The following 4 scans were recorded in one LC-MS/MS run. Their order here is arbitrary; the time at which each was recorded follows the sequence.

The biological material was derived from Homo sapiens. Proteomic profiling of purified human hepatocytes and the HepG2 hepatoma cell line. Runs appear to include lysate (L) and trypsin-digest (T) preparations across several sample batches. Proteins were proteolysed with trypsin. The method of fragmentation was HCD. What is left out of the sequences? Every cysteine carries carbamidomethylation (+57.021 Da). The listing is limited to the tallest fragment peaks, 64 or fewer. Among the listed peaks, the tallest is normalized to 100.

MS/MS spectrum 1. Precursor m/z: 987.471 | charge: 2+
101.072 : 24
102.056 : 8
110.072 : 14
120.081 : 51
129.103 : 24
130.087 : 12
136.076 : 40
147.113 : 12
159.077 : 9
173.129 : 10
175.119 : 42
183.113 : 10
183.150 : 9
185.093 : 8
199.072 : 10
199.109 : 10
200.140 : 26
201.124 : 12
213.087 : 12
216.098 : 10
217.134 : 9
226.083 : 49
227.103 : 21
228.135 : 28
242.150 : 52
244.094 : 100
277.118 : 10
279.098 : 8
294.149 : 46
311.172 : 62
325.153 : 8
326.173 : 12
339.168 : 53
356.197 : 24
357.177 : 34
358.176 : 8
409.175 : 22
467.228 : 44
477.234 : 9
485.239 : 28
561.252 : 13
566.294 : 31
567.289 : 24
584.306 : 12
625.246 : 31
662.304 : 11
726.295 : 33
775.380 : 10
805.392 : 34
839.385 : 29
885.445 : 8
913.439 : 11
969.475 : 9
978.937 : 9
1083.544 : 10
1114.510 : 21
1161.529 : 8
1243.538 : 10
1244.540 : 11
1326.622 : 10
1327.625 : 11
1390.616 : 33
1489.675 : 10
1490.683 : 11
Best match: ENIQVFEFQLTSEDM(ox)K
Match confidence: 99%
Fragment assignments: 244.094 b2; 339.168 b3-H2O; 242.150 internal IQ; 120.081 immonium F; 226.083 b2-H2O; 294.149 y2; 467.228 b4-H2O; 357.177 b3; 1390.616 y11; 726.295 y6; 566.294 b5-H2O; 625.246 y5; 839.385 y7; 485.239 b4; 228.135 internal NI; 200.140 internal NI-CO; 101.072 immonium Q; 129.103 y1-H2O; 409.175 y3; 1114.510 y9; 561.252 y5-CH4SO; 147.113 y1; 130.087 y1-NH3; 584.306 b5; 1490.683 y12 M+1; 662.304 y6-CH4SO; 1244.540 y10 M+1; 1327.625 y11-CH4SO M+1; 277.118 y2-NH3; 775.380 y7-CH4SO; 1489.675 y12; 216.098 a2; 1326.622 y11-CH4SO; 1243.538 y10; 978.937 precursor-NH3++; 102.056 a1
Elution time: 156.9 minutes

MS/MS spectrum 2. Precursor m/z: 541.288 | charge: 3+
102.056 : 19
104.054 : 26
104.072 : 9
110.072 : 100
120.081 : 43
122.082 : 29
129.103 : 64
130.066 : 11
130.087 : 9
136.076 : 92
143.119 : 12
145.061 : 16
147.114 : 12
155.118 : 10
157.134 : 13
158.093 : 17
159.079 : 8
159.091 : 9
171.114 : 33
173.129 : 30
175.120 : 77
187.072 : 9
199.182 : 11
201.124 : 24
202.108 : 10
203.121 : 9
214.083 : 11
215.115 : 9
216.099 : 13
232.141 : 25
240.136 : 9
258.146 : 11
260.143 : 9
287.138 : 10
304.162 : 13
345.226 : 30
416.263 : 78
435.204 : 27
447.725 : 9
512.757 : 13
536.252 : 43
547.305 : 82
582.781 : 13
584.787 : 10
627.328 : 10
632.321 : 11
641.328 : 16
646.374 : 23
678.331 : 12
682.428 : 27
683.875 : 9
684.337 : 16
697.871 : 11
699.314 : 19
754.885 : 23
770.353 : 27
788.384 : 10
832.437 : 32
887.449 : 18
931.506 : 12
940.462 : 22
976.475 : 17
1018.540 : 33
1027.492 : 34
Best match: IGSSMKSVGEVMAIGR
Match confidence: 99%
Fragment assignments: 547.305 y5; 416.263 y4; 175.120 y1; 1018.540 y10; 171.114 b2; 832.437 y8; 345.226 y3; 104.054 immonium M; 232.141 y2; 646.374 y6; 754.885 y15++; 102.056 immonium E; 976.475 b10; 158.093 y1-NH3; 143.119 a2; 931.506 y9; 258.146 b3; 240.136 b3-H2O; 215.115 y2-NH3
Looks chimeric with: ISGASEKDIVHSGLAYTMER, 4+, precursor 541.78. Ions: 201.124 b2; 304.162 y2; 435.204 y3; 536.252 y4; 699.314 y5; 770.353 y6; 788.384 b8; 940.462 y8; 1027.492 y9
Elution time: 103.8 minutes

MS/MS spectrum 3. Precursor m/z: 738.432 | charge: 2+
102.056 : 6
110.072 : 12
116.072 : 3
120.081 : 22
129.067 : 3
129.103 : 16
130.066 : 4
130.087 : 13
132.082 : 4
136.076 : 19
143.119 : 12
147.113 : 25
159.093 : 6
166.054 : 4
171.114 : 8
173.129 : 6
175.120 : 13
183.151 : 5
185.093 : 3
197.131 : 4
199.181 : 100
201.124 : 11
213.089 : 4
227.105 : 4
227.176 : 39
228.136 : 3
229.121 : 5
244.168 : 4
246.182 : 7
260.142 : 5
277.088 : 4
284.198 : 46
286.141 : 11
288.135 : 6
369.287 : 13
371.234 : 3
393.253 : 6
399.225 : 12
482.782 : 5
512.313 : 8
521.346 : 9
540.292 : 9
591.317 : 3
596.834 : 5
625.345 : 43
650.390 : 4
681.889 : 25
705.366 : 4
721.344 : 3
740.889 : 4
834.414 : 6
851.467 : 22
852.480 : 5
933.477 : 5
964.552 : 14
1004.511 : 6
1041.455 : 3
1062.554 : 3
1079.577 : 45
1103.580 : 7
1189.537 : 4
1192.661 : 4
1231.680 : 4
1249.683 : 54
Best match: IIGIDINSEKFVK
Match confidence: 99%
Fragment assignments: 199.181 a2; 1249.683 y11; 284.198 b3; 1079.577 y9; 625.345 y11++; 227.176 b2; 681.889 y12++; 147.113 y1; 851.467 y7; 120.081 immonium F; 129.103 y1-H2O; 964.552 y8; 130.087 y1-NH3; 399.225 internal IGID; 143.119 internal IG-CO; 286.141 internal GID; 201.124 internal ID-CO; 540.292 y9++; 521.346 y4; 171.114 internal IG; 512.313 b5; 246.182 y2; 102.056 immonium E; 393.253 y3; 596.834 y10++; 229.121 internal ID; 482.782 y8++; 1231.680 y11-H2O; 1192.661 y10; 650.390 y5; 1062.554 y9-NH3; 228.136 internal IN
Elution time: 120.4 minutes

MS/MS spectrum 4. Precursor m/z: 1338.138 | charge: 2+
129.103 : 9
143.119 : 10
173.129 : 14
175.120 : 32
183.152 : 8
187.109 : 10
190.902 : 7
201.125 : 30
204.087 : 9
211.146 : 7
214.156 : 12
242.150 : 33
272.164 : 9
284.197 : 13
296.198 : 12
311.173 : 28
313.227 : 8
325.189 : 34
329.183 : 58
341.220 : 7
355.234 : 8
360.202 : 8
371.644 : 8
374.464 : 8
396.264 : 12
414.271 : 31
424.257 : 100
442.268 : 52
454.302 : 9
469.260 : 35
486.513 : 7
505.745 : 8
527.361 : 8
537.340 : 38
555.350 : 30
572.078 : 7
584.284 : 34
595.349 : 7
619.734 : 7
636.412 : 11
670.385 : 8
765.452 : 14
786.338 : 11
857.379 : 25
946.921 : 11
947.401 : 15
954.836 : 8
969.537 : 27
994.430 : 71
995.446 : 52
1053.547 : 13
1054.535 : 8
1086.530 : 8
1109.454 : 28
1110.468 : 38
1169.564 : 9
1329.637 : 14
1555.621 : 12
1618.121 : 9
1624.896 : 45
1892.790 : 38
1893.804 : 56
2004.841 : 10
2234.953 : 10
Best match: TVAGIIVEPIQSEGGDN(deam)HASDDFFR
Match confidence: 99%
Fragment assignments: 424.257 b5-H2O; 994.430 y8; 329.183 b4; 1893.804 y17 M+1; 442.268 b5; 537.340 b6-H2O; 1892.790 y17; 469.260 y3; 584.284 y4; 242.150 internal IQ; 175.120 y1; 414.271 a5; 201.125 b2; 555.350 b6; 311.173 b4-H2O; 1109.454 y9; 857.379 y7; 173.129 a2; 765.452 b8-H2O; 1329.637 precursor-NH3++; 284.197 internal GII; 214.156 internal IQ-CO; 946.921 y17++; 636.412 b7-H2O; 786.338 y6; 2004.841 y18-NH3; 272.164 b3; 527.361 a6; 183.152 internal PI-CO; 355.234 internal AGII; 211.146 internal PI; 341.220 internal VAGI
Elution time: 161.7 minutes